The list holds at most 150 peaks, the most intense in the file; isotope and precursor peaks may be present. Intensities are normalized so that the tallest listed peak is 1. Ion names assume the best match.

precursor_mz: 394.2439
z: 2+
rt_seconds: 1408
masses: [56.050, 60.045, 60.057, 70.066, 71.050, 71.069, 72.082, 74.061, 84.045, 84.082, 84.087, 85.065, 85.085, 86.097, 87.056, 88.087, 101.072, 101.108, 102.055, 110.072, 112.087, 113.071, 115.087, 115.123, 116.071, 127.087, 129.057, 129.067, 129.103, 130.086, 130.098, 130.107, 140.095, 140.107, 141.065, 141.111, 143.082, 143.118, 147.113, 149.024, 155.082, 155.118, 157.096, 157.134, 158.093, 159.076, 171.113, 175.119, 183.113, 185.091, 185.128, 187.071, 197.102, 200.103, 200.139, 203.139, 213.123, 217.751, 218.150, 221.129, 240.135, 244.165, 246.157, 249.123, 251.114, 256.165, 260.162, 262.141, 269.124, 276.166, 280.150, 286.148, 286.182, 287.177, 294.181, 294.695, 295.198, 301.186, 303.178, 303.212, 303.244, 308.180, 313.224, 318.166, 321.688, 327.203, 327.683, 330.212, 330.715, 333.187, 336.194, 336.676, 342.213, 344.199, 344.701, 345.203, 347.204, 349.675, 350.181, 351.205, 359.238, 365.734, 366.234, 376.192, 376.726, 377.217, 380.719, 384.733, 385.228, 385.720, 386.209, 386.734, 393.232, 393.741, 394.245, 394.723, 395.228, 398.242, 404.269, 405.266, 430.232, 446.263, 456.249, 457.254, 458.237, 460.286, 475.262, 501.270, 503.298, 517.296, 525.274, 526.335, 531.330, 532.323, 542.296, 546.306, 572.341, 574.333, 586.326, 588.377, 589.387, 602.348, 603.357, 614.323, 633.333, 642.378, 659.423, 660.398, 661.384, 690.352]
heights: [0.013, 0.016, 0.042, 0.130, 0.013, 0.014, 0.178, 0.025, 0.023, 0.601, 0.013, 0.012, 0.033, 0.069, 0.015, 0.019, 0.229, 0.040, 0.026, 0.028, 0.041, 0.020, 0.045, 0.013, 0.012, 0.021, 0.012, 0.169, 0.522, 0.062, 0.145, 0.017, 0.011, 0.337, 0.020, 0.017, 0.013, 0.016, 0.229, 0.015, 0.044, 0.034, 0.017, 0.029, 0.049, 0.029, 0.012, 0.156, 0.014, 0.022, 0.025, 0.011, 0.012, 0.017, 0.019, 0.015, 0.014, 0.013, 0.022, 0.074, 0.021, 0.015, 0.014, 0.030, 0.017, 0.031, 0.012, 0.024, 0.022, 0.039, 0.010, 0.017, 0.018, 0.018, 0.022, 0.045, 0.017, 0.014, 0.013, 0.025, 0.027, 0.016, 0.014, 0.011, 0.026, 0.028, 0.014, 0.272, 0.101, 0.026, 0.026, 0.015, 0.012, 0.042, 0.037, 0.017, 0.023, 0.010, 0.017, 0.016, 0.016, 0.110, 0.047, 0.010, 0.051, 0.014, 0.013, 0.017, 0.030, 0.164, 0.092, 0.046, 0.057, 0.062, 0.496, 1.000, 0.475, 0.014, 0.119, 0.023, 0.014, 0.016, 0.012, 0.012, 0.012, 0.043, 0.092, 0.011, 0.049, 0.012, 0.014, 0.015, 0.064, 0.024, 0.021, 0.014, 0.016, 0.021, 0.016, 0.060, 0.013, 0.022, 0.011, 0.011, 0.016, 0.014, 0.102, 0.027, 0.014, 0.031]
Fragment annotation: immonium T = 74.06, immonium K-NH3 = 84.08, immonium K-NH3 13C = 85.09, a2+ = 101.07, immonium K = 101.11, immonium R-NH3 = 112.09, b2+ = 129.07, y1-H2O+ = 129.10, y1-NH3+ = 130.09, y1-H2O+ 13C = 130.11, y1+ = 147.11, b3+ = 200.10, y2-NH3+ = 286.18, y4++ = 294.70, y4++ 13C = 295.20, y2+ = 303.21, int(AAK(prop)) = 327.20, y5++ = 330.21, y5++ 13C = 330.72, y6++ = 365.73, y6++ 13C = 366.23, precursor++ = 394.25, y3+ = 404.27, y4+ = 588.38, y5+ = 659.42
What it could be:
#1 GAAK(prop)TRK	85%
Bond coverage: 6 of 6
Precursor neutral mass: 786.473 Da
Residues whose order the peaks leave open: none

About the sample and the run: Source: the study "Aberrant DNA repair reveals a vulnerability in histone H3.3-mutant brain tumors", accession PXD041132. Species: Homo sapiens. The sample: strain: U2OS; material: cells (histone gel bands from total extract). The enzyme used for digestion was trypsin. How were the spectra acquired? On Q Exactive HF, using HCD.